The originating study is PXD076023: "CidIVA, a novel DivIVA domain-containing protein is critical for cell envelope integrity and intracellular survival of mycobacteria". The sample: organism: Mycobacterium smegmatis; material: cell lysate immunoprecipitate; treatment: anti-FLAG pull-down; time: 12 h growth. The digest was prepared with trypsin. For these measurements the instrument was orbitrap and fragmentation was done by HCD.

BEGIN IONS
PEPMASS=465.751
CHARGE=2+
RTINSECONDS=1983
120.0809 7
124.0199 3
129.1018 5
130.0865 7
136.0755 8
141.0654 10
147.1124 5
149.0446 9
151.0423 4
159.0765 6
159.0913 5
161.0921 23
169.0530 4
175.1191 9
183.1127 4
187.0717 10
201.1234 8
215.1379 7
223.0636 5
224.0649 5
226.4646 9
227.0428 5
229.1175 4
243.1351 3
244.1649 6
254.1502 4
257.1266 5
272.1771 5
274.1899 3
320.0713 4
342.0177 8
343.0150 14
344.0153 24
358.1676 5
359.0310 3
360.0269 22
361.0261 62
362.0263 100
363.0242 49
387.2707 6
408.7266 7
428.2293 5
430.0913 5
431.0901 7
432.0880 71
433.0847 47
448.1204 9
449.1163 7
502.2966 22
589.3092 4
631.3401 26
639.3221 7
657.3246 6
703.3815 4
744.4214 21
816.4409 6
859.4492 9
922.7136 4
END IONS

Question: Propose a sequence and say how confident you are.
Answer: ADLEDLVR
ID confidence: fairly high, 90%
Runners-up: -

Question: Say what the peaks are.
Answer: 159.08 is a2; 175.12 is y1; 187.07 is b2; 243.14 is y4-NH3 2+; 274.19 is y2; 387.27 is y3; 502.30 is y4; 631.34 is y5; 744.42 is y6; 859.45 is y7

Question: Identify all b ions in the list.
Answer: b2.

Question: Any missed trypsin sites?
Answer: Missed cleavages: none.